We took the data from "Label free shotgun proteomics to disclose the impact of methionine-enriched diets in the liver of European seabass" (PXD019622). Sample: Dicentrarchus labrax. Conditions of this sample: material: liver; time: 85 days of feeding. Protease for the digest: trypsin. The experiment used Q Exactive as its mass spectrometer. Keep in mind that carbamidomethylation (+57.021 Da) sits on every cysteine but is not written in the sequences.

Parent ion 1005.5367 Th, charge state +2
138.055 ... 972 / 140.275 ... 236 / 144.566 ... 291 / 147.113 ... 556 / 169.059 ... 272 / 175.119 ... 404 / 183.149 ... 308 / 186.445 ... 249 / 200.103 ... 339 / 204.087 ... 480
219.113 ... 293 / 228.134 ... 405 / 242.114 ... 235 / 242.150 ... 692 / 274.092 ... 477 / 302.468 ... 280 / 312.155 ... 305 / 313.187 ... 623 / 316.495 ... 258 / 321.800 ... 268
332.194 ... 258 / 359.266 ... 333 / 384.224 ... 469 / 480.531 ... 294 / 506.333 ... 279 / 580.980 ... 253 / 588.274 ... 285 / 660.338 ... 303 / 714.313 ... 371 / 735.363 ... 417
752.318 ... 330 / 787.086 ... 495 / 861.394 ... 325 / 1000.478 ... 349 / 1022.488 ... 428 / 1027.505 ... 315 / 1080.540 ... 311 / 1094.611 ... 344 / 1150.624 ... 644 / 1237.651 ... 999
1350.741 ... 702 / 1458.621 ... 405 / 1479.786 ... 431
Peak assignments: 147.113 [y1] | 359.266 [y3] | 506.333 [y4] | 1150.624 [y10] | 1237.651 [y11] | 1350.741 [y12] | 1479.786 [y13] | 313.187 [b3] | 384.224 [b4] | 660.338 [b6] | 242.114 [int(SGP)] | 588.274 [int(PFNTQ)]
Proposed sequence: IAQAFEISGPFNTQFLVK
Confidence in the match: 99%
Modified residues: none | Formula: C95H144N22O26 | Monoisotopic mass: 2009.0622 Da | Share of listed intensity explained: 34% | Backbone bonds with an ion: 9 of 17 | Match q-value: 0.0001 | Source protein: Carbamoyl-phosphate synthase [ammonia], mitochondrial (cps1, A0A8C4GJF9) | Species: Dicentrarchus labrax | Neutral mass: 2009.059 Da | Order taken from the database: I1-Q3, G9-Q14, L16-V17